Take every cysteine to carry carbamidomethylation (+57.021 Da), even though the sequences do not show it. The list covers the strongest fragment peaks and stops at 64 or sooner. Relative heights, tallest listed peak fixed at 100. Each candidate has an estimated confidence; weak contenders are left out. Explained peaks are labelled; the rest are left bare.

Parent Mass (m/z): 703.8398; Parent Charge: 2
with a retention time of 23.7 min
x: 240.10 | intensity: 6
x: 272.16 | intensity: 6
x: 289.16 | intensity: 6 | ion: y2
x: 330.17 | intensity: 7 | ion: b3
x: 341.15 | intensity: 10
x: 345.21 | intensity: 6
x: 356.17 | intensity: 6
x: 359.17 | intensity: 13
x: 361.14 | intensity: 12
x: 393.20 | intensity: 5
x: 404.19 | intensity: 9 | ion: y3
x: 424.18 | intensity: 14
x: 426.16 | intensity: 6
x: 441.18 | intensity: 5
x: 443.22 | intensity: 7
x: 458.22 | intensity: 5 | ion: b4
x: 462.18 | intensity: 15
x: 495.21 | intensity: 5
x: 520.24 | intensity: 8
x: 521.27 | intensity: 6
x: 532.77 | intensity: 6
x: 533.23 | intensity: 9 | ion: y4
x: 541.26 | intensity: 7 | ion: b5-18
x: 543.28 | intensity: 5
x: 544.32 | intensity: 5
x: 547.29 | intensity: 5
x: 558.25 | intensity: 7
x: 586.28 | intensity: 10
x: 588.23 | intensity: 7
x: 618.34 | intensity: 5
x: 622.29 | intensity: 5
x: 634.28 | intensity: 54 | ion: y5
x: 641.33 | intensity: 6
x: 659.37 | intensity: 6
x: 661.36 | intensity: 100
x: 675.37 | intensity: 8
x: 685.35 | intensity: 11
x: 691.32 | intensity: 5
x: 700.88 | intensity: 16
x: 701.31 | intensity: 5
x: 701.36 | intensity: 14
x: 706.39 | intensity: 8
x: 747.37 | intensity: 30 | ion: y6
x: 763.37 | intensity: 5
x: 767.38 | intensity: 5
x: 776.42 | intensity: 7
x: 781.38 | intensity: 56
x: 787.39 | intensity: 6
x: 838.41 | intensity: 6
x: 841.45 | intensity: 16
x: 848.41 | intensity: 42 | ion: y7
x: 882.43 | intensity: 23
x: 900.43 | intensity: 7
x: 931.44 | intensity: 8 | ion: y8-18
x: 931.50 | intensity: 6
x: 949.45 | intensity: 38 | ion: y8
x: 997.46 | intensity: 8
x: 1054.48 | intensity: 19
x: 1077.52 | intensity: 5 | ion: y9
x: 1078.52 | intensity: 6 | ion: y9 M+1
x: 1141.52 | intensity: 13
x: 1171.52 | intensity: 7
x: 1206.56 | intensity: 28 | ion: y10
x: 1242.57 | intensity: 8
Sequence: TVEQTTLTEDNR (0.99)
PTMs: none; Theoretical neutral mass: 1405.6685 Da; Matched intensity: 31%; Bonds covered: 9 of 11; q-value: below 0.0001; Protein match: D-3-phosphoglycerate dehydrogenase 2, chloroplastic (PGDH2, O04130)

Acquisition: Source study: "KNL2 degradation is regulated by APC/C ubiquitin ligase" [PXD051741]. The sample originates from Arabidopsis thaliana. Experimental condition: extract: IgG bead affinity purification, in-gel tryptic digest. The enzyme used for digestion was trypsin. Acquired on maXis.